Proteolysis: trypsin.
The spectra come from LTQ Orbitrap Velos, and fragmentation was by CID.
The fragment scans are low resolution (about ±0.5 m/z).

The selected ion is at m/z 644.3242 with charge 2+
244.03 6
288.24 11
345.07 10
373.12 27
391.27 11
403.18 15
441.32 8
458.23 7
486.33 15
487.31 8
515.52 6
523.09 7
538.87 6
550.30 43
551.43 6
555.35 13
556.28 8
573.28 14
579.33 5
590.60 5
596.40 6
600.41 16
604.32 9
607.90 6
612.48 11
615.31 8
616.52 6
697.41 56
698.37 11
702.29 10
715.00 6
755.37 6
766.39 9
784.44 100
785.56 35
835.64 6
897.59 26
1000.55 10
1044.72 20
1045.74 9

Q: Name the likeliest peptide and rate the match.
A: ENFLSFFDLR (99%)

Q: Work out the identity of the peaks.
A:
288.24  y2
403.18  y3
550.30  y4
697.41  y5
784.44  y6
897.59  y7
1044.72  y8
523.09  y8 2+
244.03  b2
391.27  b3
1000.55  b8
766.39  y6-H2O
373.12  b3-H2O
486.33  b4-H2O
573.28  b5-H2O
551.43  y4 isotope
698.37  y5 isotope
785.56  y6 isotope
1045.74  y8 isotope

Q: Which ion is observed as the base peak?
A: The ion y6 gives the peak at m/z 784.44; it corresponds to the last 6 residues (SFFDLR), charge 1+.

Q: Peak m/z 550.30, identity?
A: You are looking at y4 at m/z 550.30, which corresponds to the last 4 residues (FDLR), charge 1+.

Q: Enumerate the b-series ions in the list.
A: b2, b3 and b8.